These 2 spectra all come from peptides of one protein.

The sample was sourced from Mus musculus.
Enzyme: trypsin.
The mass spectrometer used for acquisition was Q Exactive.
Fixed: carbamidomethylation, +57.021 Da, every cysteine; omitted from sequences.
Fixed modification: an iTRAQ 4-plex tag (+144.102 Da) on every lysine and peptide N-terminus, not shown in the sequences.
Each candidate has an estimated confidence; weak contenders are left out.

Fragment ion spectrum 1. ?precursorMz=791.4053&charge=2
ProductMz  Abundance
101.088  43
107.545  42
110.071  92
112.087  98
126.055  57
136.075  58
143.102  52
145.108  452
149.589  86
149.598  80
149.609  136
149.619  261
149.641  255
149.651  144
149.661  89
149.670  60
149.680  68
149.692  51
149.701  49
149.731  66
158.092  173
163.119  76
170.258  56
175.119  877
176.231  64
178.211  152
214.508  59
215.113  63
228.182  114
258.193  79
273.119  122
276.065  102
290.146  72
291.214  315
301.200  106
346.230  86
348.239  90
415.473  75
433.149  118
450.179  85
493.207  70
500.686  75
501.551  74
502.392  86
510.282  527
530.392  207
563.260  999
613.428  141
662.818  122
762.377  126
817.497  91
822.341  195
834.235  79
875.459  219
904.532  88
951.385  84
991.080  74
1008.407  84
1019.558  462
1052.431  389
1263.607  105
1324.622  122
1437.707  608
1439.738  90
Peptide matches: {"LKTEGSDLCDR": "90%"}
Identified fragments: R-NH3 immonium = 112.09, tag ion = 145.11, y1-NH3 = 158.09, y1 = 175.12, b1 = 258.19, y2-NH3 = 273.12, internal-CD = 276.07, y2 = 290.15, y3-NH3 = 433.15, y3 = 450.18, a2 = 502.39, b7²⁺ = 510.28, b2 = 530.39, y4 = 563.26, b3-H2O = 613.43, y10²⁺ = 662.82, b5 = 817.50, y7 = 822.34, b6 = 904.53, y8 = 951.39, b7 = 1019.56, y9 = 1052.43, y10 = 1324.62

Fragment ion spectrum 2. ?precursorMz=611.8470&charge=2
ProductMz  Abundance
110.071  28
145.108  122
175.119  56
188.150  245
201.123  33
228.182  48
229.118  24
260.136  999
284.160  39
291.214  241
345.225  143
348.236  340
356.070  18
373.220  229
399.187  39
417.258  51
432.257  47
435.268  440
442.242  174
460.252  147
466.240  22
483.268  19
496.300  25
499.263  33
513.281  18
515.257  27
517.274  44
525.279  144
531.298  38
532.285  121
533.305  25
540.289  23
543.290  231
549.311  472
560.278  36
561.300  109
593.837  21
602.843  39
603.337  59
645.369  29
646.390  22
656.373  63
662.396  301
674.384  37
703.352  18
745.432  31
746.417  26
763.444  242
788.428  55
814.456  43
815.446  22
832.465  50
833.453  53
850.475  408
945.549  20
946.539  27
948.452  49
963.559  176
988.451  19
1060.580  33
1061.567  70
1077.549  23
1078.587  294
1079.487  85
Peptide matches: {"DISTLNSGK": "99%"}
Identified fragments: tag ion = 145.11, internal-IS = 201.12, b1 = 260.14, y1 = 291.21, a2 = 345.23, y2 = 348.24, b2 = 373.22, y3-H2O = 417.26, a3 = 432.26, y3 = 435.27, b3-H2O = 442.24, b3 = 460.25, y4-H2O = 531.30, y4-NH3 = 532.29, a4 = 533.31, b4-H2O = 543.29, y4 = 549.31, b4 = 561.30, parent-H2O²⁺ = 602.84, parent-NH3²⁺ = 603.34, y5-NH3 = 645.37, a5 = 646.39, b5-H2O = 656.37, y5 = 662.40, b5 = 674.38, y6-H2O = 745.43, y6-NH3 = 746.42, y6 = 763.44, b6 = 788.43, y7-H2O = 832.47, y7-NH3 = 833.45, y7 = 850.48, y8-H2O = 945.55, y8-NH3 = 946.54, y8 = 963.56

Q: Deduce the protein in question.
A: Dolichyl-diphosphooligosaccharide--protein glycosyltransferase subunit 1 (Rpn1, Q91YQ5).

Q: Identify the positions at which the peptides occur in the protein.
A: DISTLNSGK (509-517), LKTEGSDLCDR (538-548).

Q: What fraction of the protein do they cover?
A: They cover 20 of 608 residues (3%).